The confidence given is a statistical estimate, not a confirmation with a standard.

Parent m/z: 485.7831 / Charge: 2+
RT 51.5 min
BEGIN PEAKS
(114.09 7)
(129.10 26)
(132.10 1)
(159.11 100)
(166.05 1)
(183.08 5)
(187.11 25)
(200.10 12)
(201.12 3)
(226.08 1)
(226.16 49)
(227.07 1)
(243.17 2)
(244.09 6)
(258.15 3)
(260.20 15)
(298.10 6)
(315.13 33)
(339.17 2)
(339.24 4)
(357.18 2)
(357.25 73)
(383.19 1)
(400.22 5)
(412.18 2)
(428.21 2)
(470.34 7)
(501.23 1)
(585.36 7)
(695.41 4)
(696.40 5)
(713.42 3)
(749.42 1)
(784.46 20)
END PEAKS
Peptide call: SVAQDIPKL (high)
Formula: C43H75N11O14; Mass error: +2.2 ppm; Backbone bonds with an ion: 7 of 8; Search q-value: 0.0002; Protein: Dual specificity protein phosphatase 3 (DUSP3, P51452); Species: Homo sapiens
Annotated peaks:
114.09,y1-18
132.10,y1
159.11,a2
187.11,b2
200.10,internal AQ
226.16,internal PK
243.17,y2-17
244.09,internal QD
258.15,b3
260.20,y2
315.13,internal AQD
339.24,y3-18
357.25,y3
428.21,internal AQDI
470.34,y4
501.23,b5
585.36,y5
695.41,y6-18
696.40,y6-17
713.42,y6
784.46,y7

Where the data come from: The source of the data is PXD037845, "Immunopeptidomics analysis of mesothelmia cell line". Derived from Homo sapiens. The analysis was done without digesting the sample with a protease. Instrument of acquisition: Orbitrap Fusion.